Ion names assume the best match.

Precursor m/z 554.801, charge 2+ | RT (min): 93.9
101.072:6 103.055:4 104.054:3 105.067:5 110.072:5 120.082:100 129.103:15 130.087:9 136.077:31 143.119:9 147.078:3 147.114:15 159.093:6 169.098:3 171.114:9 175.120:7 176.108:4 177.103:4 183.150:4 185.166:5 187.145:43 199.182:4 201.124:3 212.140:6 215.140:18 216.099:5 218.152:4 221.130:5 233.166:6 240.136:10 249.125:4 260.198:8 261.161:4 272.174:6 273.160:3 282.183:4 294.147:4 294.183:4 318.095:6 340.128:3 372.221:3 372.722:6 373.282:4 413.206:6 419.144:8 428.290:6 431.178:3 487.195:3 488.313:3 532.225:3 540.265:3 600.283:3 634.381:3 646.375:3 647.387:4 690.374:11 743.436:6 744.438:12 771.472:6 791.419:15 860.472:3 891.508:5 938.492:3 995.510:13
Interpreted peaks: y1 147.114, y2 260.198, y3 373.282, y4 488.313, y6 690.374, y7 791.419, y8 938.492, y9 995.510, b2 171.114, y1-H2O 129.103, y1-NH3 130.087, a2 143.119, internal SDD 318.095, internal TSDD 419.144, internal SDDI 431.178, imm F 120.082
Best match: LGFTSDDILK
Reliability: high, 99%
Mods: none
Protein match: Tyrosine specific protein phosphatases domain-containing protein (CAALFM_C500750CA, A0A1D8PN11)
Residues: 618-627
Organism: Candida albicans

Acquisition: The sample was sourced from Candida albicans. Sample details: material: isolated mitochondria; extract: FASP trypsin digest. The protein sample was treated with trypsin for digestion. Instrument and fragmentation method: LTQ Orbitrap Elite, HCD.